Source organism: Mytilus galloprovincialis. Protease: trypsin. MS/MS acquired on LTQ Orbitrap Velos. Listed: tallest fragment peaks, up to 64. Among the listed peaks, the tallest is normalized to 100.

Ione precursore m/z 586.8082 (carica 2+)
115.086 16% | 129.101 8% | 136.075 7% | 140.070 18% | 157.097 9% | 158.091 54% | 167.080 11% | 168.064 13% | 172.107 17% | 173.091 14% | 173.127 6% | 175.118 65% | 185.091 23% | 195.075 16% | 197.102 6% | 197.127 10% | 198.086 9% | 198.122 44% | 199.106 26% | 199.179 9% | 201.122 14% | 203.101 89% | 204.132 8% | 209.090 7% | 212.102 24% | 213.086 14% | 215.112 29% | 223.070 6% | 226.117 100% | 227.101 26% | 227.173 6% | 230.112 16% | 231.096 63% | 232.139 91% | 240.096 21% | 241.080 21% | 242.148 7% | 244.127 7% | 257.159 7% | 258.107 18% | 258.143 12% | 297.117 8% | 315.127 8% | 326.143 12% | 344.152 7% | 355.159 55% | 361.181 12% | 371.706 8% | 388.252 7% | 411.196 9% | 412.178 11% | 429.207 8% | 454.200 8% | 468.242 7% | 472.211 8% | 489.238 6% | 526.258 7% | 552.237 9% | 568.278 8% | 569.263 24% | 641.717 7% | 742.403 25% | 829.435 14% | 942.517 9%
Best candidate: TELSPEQLQK, probability 0.90
Formula: C50H85N13O19
Theoretical neutral mass: 1171.6085 Da
Error: -5.6 ppm
Cleavages seen: 4 of 9
Protein match: Annexin (MGAL_10B036315, A0A8B6HKX6)
Residues: 63-72
Organism: Mytilus galloprovincialis
Order not fixed by the main ion series: T1-E2, P5-Q7, L8-K10
Annotation: y1-18 = 129.101, a2 = 203.101, b2-18 = 213.086, b2 = 231.096, y2-18 = 257.159, y2-17 = 258.143, y6^2 = 371.706, y3 = 388.252, y6 = 742.403, y7 = 829.435, y8 = 942.517